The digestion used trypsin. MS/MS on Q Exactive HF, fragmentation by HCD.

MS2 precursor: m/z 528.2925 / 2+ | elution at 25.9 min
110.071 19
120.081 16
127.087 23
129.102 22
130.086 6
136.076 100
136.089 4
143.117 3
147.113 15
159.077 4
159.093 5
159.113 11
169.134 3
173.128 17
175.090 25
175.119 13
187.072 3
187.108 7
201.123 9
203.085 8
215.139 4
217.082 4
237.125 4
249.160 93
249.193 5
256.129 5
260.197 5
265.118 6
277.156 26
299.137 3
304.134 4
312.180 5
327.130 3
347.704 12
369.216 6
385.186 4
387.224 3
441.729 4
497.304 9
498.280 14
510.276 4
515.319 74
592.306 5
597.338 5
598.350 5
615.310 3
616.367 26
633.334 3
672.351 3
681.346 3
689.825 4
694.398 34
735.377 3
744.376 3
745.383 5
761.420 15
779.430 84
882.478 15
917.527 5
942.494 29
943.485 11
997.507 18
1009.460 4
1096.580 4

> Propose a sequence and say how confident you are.
LYYTPGTLK 0.99

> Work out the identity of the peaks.
y1	147.113
y2	260.197
y5	515.319
y6	616.367
y7	779.430
y8	942.494
b2	277.156
y1-H2O	129.102
y1-NH3	130.086
y4-NH3++	201.123
y5-H2O	497.304
y7-H2O	761.420
a2	249.160
int GT	159.077
int TL	215.139
int YT-CO	237.125
int TPG	256.129
int YT	265.118
int PGTL	369.216
immonium Y	136.076
Probable co-eluting peptide: AMTVSVDTSPVSVHR, 3+, precursor 529.27. Ions: y1 175.119, b2 203.085, b3 304.134, y2 312.180, y4 498.280, y6 694.398, y8 882.478, y9 997.507, y10 1096.580